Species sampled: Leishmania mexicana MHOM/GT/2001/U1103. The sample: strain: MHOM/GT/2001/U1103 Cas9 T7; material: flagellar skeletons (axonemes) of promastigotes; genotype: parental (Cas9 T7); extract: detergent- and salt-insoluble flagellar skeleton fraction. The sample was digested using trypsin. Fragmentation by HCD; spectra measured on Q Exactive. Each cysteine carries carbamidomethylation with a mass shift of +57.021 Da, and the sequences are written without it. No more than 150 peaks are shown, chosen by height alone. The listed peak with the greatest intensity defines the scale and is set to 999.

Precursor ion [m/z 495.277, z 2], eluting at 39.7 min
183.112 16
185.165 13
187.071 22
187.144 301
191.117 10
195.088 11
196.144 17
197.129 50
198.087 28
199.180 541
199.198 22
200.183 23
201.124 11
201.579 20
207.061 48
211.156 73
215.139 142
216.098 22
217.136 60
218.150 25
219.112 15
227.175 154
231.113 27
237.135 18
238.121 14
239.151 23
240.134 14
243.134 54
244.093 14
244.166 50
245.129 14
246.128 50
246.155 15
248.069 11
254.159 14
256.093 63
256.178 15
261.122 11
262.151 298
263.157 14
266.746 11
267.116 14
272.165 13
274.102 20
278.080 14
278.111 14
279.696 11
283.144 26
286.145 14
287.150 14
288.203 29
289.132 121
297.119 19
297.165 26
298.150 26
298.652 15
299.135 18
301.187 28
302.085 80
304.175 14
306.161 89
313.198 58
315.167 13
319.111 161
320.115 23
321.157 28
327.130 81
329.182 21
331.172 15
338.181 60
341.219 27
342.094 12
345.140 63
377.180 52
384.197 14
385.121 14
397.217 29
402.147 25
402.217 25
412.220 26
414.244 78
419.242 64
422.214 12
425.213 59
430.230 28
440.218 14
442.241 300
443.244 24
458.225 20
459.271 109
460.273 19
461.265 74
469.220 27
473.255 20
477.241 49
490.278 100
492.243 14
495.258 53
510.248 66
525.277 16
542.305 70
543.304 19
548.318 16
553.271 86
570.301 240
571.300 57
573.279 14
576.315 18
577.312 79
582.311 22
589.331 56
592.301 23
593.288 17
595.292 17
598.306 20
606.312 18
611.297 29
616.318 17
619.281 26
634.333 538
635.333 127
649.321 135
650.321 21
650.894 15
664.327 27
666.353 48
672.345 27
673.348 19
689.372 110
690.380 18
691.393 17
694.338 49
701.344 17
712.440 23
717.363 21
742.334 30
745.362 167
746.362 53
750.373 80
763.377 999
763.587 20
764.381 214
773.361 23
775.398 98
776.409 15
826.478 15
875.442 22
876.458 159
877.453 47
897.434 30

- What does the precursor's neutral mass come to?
  988.539 Da. Working: subtract the proton mass 1.00728 from the m/z, then multiply by 2.

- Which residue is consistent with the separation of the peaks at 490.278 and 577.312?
  The residue matching the gap of 87.034 is serine (S), residue mass 87.032.

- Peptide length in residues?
  9 amino acid residues.

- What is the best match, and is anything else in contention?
  LLEGSAIMR (confidence 0.99)

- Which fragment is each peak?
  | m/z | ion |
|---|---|
| 187.071 | internal-EG |
| 198.087 | internal-GSA-18 |
| 199.180 | a2 |
| 200.183 | a2 isotope |
| 215.139 | internal-LE-28 |
| 216.098 | internal-GSA |
| 217.136 | internal-IM-28 |
| 227.175 | b2 |
| 243.134 | internal-LE |
| 245.129 | internal-IM |
| 256.093 | internal-EGS-18 |
| 274.102 | internal-EGS |
| 289.132 | y2-17 |
| 306.161 | y2 |
| 329.182 | internal-GSAI |
| 345.140 | internal-EGSA |
| 402.217 | y3-17 |
| 419.242 | y3 |
| 473.255 | y4-17 |
| 490.278 | y4 |
| 577.312 | y5 |
| 616.318 | y6-18 |
| 634.333 | y6 |
| 635.333 | y6 isotope |
| 745.362 | y7-18 |
| 746.362 | y7-18 isotope |
| 763.377 | y7 |
| 764.381 | y7 isotope |
| 876.458 | y8 |
Looks chimeric with: RVGEQFTGMFRR, 3+, precursor 495.26. Ions: b2 256.178, b3 313.198, b4 442.241, b5 570.301, y5 666.353, b6 717.363, b8 875.442